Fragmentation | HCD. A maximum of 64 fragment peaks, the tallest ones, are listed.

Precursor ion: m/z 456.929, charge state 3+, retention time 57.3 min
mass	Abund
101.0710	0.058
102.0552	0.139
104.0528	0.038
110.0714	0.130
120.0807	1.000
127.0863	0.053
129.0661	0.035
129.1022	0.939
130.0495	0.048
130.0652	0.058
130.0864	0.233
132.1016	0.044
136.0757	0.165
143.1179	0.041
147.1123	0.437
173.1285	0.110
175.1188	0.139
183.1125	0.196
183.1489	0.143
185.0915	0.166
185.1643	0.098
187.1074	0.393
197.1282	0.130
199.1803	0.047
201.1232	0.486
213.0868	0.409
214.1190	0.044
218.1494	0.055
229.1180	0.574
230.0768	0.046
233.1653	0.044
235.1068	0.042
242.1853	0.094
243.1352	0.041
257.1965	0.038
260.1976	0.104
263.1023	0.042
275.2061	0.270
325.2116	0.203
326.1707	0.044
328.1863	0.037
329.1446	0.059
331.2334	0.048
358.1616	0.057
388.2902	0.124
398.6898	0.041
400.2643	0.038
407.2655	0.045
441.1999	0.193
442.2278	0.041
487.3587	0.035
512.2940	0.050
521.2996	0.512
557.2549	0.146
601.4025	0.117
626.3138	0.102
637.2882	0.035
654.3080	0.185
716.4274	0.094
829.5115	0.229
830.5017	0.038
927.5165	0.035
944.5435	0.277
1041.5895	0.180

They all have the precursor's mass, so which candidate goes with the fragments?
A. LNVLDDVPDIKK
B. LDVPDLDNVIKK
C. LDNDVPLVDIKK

B, namely LDVPDLDNVIKK.

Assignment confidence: 99%
Identified fragments: y1-H2O+ at 129.1022 | y1-NH3+ at 130.0864 | y1+ at 147.1123 | a2+ at 201.1232 | b2+ at 229.1180 | y2-H2O+ at 257.1965 | y2+ at 275.2061 | internal PDL at 326.1707 | b3+ at 328.1863 | internal DNV at 329.1446 | y3+ at 388.2902 | internal PDLD at 441.1999 | internal LDNV at 442.2278 | y4+ at 487.3587 | y9-H2O++ at 512.2940 | y9++ at 521.2996 | y5+ at 601.4025 | internal PDLDNV at 654.3080 | y6+ at 716.4274 | y7+ at 829.5115 | y8-NH3+ at 927.5165 | y8+ at 944.5435 | y9+ at 1041.5895